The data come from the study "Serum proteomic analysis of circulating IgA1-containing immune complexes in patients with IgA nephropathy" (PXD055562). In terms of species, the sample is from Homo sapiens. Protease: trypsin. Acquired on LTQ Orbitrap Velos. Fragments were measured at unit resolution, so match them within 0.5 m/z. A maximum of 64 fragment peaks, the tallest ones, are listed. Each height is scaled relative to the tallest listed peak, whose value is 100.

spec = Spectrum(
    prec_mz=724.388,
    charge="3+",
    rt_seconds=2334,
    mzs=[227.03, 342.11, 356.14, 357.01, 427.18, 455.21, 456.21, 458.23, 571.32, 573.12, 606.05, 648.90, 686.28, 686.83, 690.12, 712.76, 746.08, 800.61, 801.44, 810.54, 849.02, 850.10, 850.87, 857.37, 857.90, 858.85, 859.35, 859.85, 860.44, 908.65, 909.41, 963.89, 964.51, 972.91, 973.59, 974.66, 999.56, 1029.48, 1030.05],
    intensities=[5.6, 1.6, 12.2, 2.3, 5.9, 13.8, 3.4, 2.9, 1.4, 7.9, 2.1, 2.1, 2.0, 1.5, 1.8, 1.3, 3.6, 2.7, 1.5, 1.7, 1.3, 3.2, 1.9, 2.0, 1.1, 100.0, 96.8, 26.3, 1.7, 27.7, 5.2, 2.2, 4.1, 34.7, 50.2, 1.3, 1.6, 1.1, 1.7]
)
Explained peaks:
ion	m/z
y15^2	858.85
y17^2	972.91
y16^2	908.65
b4	455.21
b3	356.14
y15^3	573.12
a4	427.18
b2	227.03
y13^2	746.08
b4 isotope	456.21
y15-H2O^2	850.10
y4	458.23
b3 isotope	357.01
y17-H2O^2	963.89
y17^3	648.90
y16^3	606.05
b15^2	857.37
y5	571.32
Peptide: LLEVPEGRTNFDNDIALVR
Match confidence: 99%
Mods: none; Molecular formula: C95H155N27O31; Share of listed intensity explained: 53%; Cleavages seen: 6 of 18; Protein: Complement C1s subcomponent (C1S, P09871); Measured neutral mass: 2170.142 Da; Stretches of unproven order: P5-E6, G7-D14, A16-R19